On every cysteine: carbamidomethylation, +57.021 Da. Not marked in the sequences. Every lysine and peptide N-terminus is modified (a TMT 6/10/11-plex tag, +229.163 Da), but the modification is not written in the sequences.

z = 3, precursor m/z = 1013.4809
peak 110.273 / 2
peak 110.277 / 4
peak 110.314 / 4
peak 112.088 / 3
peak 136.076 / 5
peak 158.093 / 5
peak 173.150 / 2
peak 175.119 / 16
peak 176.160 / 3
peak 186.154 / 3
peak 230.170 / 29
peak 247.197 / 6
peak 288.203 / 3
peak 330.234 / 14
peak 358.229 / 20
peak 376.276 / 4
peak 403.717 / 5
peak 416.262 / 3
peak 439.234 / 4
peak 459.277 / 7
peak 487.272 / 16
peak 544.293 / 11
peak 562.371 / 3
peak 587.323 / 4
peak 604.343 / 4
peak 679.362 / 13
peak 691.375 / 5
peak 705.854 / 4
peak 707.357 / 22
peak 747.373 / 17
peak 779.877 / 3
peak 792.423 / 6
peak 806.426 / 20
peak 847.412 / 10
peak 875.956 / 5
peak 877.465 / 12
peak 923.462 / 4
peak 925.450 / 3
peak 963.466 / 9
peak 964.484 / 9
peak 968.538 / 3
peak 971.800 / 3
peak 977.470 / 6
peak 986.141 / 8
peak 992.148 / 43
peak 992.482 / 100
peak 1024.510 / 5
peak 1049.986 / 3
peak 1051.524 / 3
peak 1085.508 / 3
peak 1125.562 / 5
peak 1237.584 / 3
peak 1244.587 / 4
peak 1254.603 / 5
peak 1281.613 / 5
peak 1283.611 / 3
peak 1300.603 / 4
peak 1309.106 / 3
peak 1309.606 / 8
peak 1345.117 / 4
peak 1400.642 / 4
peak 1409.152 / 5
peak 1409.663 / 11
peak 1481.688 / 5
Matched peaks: y1 +R at 175.119 | y2 +I at 288.203 | y3 +Q at 416.262 | y5 +ST at 604.343 | y6 +S at 691.375 | y7 +T at 792.423 | y8 +M at 923.462 | y9 +T at 1024.510 | y10 +T at 1125.562 | y11 +E at 1254.603 | y12^2 +R at 705.854 | b1 +Q at 358.229 | b2 +E at 487.272 | b3 +G at 544.293 | b4 +Y at 707.357 | b5 +V at 806.426 | b6 +A at 877.465 | b8 +SS at 1051.524 | b10 +TE at 1281.613 | b12 +AE at 1481.688 | y1-NH3 at 158.093 | y11-NH3 at 1237.584 | a1 at 330.234 | a2 at 459.277 | a4 at 679.362 | precursor-CH4SO^3 at 992.148 | R-NH3 immonium at 112.088 | Y immonium at 136.076 | whole tag at 230.170 | precursor-CH4SO^3+i at 992.482
Peptide call: QEGYVASSTEAEM(ox)RETTMTSSTQIR
Confidence: 99%
Could also be: nothing close
Mods: oxidation on M13
Molecular formula: C120[13C]4H205N34[15N]O49S2
Precursor error: +1.2 ppm
Matched intensity: 70%
Backbone bonds with an ion: 20 of 24
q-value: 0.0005
Order taken from the database: T9-E10, A11-E12, S21-T22

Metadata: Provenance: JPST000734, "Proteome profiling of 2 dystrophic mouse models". This one is from Mus musculus. Experimental condition: strain: C57BL/6 background; material: tibialis anterior muscle; health: mixed: healthy and Duchenne muscular dystrophy models; multiplexed genotypes: wild type, mdx, mdx52 (3 mice each); fraction: IEF fraction 45. Protease used: trypsin. Instrument: Q Exactive, HCD.